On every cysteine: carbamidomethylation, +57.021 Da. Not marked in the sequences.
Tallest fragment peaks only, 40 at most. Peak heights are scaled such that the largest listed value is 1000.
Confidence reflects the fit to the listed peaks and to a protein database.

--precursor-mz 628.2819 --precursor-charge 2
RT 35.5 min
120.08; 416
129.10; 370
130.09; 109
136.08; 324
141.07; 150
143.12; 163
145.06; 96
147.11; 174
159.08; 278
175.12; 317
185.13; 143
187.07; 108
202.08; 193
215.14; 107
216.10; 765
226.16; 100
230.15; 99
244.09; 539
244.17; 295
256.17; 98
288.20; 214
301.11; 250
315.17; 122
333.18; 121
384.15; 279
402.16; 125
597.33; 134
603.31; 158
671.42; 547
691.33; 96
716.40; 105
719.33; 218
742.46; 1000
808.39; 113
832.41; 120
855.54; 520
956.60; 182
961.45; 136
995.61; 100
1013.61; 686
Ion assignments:
147.11  y1 +K
333.18  y3 +AD
808.39  y7
187.07  b2 +DA
301.11  b3 +N
129.10  y1-H2O
130.09  y1-NH3
315.17  y3-H2O
159.08  a2
120.08  F immonium
Match: DANFDNFVADK, probability 99%
Mods: none | Formula: C55H78N14O20 | Explained intensity: 20% | Bond coverage: 5 of 10 | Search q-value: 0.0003 | Organism: Equus caballus | Neutral mass: 1254.549 Da

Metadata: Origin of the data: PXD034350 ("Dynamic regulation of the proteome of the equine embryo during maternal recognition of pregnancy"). The sample is from Equus caballus. Sample details: material: embryo (conceptus). The sample was digested using trypsin. The instrument in this experiment was Q Exactive HF; ions were fragmented by HCD.